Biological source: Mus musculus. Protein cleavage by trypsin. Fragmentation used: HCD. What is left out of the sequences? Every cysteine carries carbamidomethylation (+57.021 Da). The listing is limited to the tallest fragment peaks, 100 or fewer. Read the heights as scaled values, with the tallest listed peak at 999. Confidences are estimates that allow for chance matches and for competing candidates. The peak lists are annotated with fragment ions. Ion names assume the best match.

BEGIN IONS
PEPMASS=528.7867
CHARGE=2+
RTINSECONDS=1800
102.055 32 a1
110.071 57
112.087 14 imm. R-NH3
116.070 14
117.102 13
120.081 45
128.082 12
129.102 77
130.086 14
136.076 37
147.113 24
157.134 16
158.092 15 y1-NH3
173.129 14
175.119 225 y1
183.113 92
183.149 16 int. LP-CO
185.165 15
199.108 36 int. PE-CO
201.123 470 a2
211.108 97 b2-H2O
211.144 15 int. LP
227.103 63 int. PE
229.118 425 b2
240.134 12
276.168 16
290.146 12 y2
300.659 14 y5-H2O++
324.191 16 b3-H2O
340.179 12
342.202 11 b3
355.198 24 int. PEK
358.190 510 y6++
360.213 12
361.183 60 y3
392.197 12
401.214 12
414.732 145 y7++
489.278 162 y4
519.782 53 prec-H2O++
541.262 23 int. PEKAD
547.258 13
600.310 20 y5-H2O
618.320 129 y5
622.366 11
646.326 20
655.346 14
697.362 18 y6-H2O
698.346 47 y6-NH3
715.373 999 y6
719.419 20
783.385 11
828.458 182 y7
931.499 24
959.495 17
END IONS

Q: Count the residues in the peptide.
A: Number of residues: 9.

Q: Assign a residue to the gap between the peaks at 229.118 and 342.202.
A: The gap amounts to 113.084; the matching residue is leucine or isoleucine (L/I) at residue mass 113.084.

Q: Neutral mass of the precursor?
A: 1055.559 Da, where the mass equals 2 times (m/z − 1.00728).

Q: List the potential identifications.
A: EVLPEKADR
Probability: 99%